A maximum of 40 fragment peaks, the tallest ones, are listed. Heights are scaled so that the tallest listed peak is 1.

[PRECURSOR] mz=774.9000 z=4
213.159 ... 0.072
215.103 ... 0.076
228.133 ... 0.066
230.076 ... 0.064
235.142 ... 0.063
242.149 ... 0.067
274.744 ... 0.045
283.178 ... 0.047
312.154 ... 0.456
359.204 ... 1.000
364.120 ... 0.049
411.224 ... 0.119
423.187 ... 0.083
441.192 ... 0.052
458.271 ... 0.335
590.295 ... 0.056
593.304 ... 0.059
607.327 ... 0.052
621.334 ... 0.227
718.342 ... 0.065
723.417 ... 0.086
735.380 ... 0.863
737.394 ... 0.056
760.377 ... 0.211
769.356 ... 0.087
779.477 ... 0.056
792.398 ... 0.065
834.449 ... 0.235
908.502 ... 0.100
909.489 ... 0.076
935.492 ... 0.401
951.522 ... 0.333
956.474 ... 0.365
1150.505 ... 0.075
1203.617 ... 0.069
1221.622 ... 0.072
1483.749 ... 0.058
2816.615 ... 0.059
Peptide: [+43.0058]-VQGPKGLVEPVDVVDNADGTQTVNYVPSR
Confidence: strong
Modified residues: carbamylation on the N-terminus; Calculated mass: 3095.5524 Da; From protein: Filamin-A (FLNA, P21333); Position in protein: 1487-1515; Taxon: Homo sapiens; Measured neutral mass: 3095.571 Da
Explained peaks: 213.159 is int(LV), 215.103 is int(VD), 230.076 is int(DN), 283.178 is int(GPK), 312.154 is int(PVD), 359.204 is y3, 411.224 is int(PVDV), 458.271 is y4, 593.304 is b6-NH3, 621.334 is y5, 718.342 is y6-NH3, 723.417 is b7, 735.380 is y6, 834.449 is y7, 935.492 is y8, 951.522 is b9, 1203.617 is y11-H2O, 1221.622 is y11

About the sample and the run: Species: Homo sapiens. Conditions of this sample: material: saphenous vein tissue; clinical group: varicose vein; extract: 4 M guanidine hydrochloride extract. The digestion used trypsin. Fragmentation | HCD.